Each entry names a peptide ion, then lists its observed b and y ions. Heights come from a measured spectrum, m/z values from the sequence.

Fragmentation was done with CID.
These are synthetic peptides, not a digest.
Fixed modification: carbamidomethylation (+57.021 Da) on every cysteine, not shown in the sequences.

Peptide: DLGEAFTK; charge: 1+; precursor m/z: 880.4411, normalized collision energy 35
248.160	2	y2
286.140	2	b3
395.229	29	y3
415.182	6	b4
466.266	46	y4
486.219	15	b5
595.309	6	y5
633.288	26	b6
652.330	39	y6
734.336	25	b7
765.414	100	y7

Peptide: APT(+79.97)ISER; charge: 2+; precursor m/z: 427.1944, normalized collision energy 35
169.097	12	b2
175.119	4	y1
252.642	5	y4^2
304.162	2	y2
343.149	9	y5^2
350.111	9	b3
391.194	100	y3
463.195	3	b4
504.278	17	y4
679.270	1	b6
685.292	9	y5
782.344	1	y6

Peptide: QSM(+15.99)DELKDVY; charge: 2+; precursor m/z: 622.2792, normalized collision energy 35
182.081	13	y1
281.150	5	y2
396.177	15	y3
424.695	3	b7^2
441.216	72	y7^2
478.160	3	b4
482.208	36	b8^2
514.734	5	y8^2
524.271	23	y4
531.742	100	b9^2
607.203	5	b5
637.356	13	y5
720.287	18	b6
766.398	5	y6
848.382	8	b7
881.425	5	y7
963.409	13	b8
1028.460	5	y8
1062.477	18	b9

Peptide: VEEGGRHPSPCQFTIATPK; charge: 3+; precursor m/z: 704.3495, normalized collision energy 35
229.118	6	b2
244.166	5	y2
315.695	2	y6^2
345.213	5	y3
358.161	4	b3
383.186	2	b7^2
389.229	4	y7^2
415.182	2	b4
416.250	2	y4
431.712	2	b8^2
453.258	1	y8^2
475.228	22	b9^2
523.754	3	b10^2
529.334	5	y5
533.273	3	y9^2
581.800	49	y10^2
603.770	10	b11^2
625.316	5	y11^2
628.305	24	b6
630.382	8	y6
667.799	8	b12^2
673.842	42	y12^2
741.333	3	b13^2
742.372	3	y13^2
765.364	29	b7
777.451	5	y7
791.857	5	b14^2
820.422	4	y14^2
848.933	13	y15^2
862.417	4	b8
877.444	34	y16^2
883.918	11	b16^2
905.509	10	y8
934.441	25	b17^2
941.965	100	y17^2
949.449	10	b9
982.968	5	b18^2
1006.486	12	y18^2
1065.540	3	y9
1162.593	24	y10
1346.677	2	y12

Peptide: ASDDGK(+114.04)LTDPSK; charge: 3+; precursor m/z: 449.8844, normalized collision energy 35
147.113	3	y1
159.076	11	b2
234.145	2	y2
274.103	8	b3
330.682	15	y6^2
331.198	74	y3
344.648	11	b6^2
389.130	10	b4
401.190	27	b7^2
480.261	15	y8^2
509.228	29	b9^2
537.775	7	y9^2
547.272	61	y5
557.754	2	b10^2
595.288	100	y10^2
601.270	4	b11^2
638.804	32	y11^2
660.356	23	y6
688.290	9	b6
801.374	4	b7

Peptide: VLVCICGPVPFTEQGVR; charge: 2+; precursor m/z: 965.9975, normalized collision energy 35
331.209	2	y3
459.267	4	y4
472.259	3	b4
585.343	6	b5
588.310	4	y5
673.830	2	y12^2
689.358	16	y6
730.372	2	y13^2
745.374	9	b6
802.395	8	b7
810.387	15	y14^2
836.426	2	y7
859.921	13	y15^2
899.448	4	b8
916.463	3	y16^2
933.479	100	y8
998.516	32	b9
1032.547	2	y9
1129.600	24	y10
1186.621	44	y11
1242.637	8	b11
1343.685	2	b12
1346.652	36	y12
1459.736	8	y13
1472.728	2	b13
1600.786	2	b14
1619.767	3	y14
1756.876	3	b16

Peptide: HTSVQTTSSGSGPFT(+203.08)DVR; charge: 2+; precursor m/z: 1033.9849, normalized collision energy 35
326.146	6	b3
389.214	16	y3
425.214	7	b4
537.247	7	b11^2
553.273	14	b5
565.757	2	b12^2
613.288	4	y10^2
654.321	8	b6
693.341	3	y4
755.368	9	b7
840.410	6	y5
842.400	16	b8
871.416	2	y15^2
897.395	6	b16^2
914.932	100	y16^2
929.432	14	b9
946.929	16	b17^2
986.454	33	b10
1073.486	22	b11
1130.507	11	b12
1138.537	12	y9
1225.570	9	y10
1227.560	2	b13
1312.602	43	y11
1374.628	2	b14
1413.649	18	y12
1514.697	18	y13
1642.755	10	y14
1678.755	3	b15
1741.824	10	y15
1793.782	40	b16
1828.856	25	y16
1892.851	4	b17

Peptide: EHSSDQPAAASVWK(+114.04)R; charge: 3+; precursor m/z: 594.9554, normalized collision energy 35
175.119	2	y1
221.090	2	b4^2
267.109	6	b2
302.172	5	y3^2
342.633	2	b6^2
351.706	5	y4^2
354.141	2	b3
391.159	9	b7^2
395.222	10	y5^2
417.257	32	y2
426.678	17	b8^2
430.741	11	y6^2
462.196	32	b9^2
466.259	11	y7^2
497.715	26	b10^2
501.778	2	y8^2
541.231	11	b11^2
550.304	14	y9^2
556.200	5	b5
603.336	100	y3
614.333	4	y10^2
671.847	2	y11^2
684.258	22	b6
702.405	25	y4
715.363	9	y12^2
758.879	27	y13^2
789.437	44	y5
804.874	8	b14^2
827.408	3	y14^2
852.348	6	b8
860.474	24	y6
923.385	6	b9
931.511	18	y7
994.422	4	b10
1002.548	2	y8
1081.454	2	b11
1099.601	2	y9
1180.523	2	b12

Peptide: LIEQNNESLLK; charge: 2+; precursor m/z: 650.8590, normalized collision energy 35
227.175	17	b2
260.197	12	y2
356.218	7	b3
373.281	9	y3
409.224	1	y7^2
460.313	26	y4
473.254	2	y8^2
484.277	6	b4
537.775	58	y9^2
589.356	14	y5
594.317	16	y10^2
598.320	8	b5
703.398	16	y6
712.362	2	b6
817.441	42	y7
841.405	5	b7
928.437	12	b8
945.500	45	y8
1041.521	8	b9
1074.543	100	y9
1154.605	12	b10
1187.627	2	y10

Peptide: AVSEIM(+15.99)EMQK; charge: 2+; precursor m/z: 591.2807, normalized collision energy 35
171.113	3	b2
258.145	8	b3
275.171	6	y2
341.649	2	y5^2
387.187	7	b4
398.191	4	y6^2
406.212	8	y3
462.712	3	y7^2
500.271	14	b5
506.228	100	y8^2
535.254	21	y4
555.762	6	y9^2
647.307	10	b6
682.290	45	y5
776.349	7	b7
795.374	36	y6
907.390	12	b8
924.417	13	y7
1011.449	77	y8
1035.448	22	b9

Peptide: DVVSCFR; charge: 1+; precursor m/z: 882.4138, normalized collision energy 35
314.171	2	b3
322.187	2	y2
482.218	2	y3
569.250	3	y4
668.318	3	y5
767.387	100	y6

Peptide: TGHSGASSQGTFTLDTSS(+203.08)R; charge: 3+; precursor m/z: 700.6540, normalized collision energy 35
276.635	4	y3^2
296.135	2	b3
327.159	1	y4^2
343.149	2	b8^2
383.167	2	b4
384.672	1	y5^2
407.178	6	b9^2
435.689	3	b10^2
440.189	4	b5
441.214	2	y6^2
465.230	16	y2
486.212	15	b11^2
491.738	6	y7^2
511.226	6	b6
552.262	23	y3
559.747	41	b12^2
565.272	34	y8^2
598.258	10	b7
610.271	41	b13^2
615.796	5	y9^2
644.307	13	y10^2
653.310	27	y4
666.813	100	b14^2
685.290	11	b8
724.326	54	b15^2
751.852	3	y12^2
768.337	56	y5
774.850	41	b16^2
795.368	8	y13^2
813.349	8	b9
818.366	14	b17^2
830.887	2	y14^2
859.397	4	y15^2
870.370	32	b10
881.421	19	y6
902.913	4	y16^2
963.422	8	b18^2
971.418	10	b11
982.469	18	y7
999.954	2	y18^2
1118.486	5	b12
1129.537	6	y8
1219.534	2	b13
1287.606	2	y10
1332.618	5	b14
1447.645	7	b15
1548.693	3	b16
1635.724	3	b17